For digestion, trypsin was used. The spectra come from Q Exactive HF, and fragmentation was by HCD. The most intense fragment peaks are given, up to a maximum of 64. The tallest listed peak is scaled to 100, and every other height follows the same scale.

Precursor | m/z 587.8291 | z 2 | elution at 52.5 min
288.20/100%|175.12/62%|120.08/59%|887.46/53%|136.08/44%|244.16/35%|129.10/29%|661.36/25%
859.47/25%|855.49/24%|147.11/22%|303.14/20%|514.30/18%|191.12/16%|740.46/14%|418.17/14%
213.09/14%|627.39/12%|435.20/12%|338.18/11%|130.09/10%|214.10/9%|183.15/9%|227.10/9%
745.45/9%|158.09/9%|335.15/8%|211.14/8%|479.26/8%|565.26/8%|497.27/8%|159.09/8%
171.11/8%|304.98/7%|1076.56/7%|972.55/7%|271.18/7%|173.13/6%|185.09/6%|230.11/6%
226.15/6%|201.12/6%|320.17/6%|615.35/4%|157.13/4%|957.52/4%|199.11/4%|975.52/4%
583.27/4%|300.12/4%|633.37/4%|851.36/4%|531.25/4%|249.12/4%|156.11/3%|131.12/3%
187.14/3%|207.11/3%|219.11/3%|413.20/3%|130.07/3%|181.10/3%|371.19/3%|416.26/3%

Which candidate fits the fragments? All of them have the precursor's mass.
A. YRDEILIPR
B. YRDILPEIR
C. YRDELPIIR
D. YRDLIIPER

YRDILPEIR, option B. For the b and y ions, the match counts are 5 for A, 10 for B, 7 for C and 8 for D.

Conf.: very high, 99%
Fragment assignments:
136.08: imm. Y
158.09: y1-17
175.12: y1
183.15: int(LP-28)
199.11: int(PE-28)
211.14: int(LP)
227.10: int(PE)
271.18: y2-17
288.20: y2
303.14: b2-17
320.17: b2
418.17: b3-17
435.20: b3
497.27: y4-17
514.30: y4
531.25: b4-17
627.39: y5
633.37: a5
661.36: b5
740.46: y6
855.49: y7
859.47: a7
887.46: b7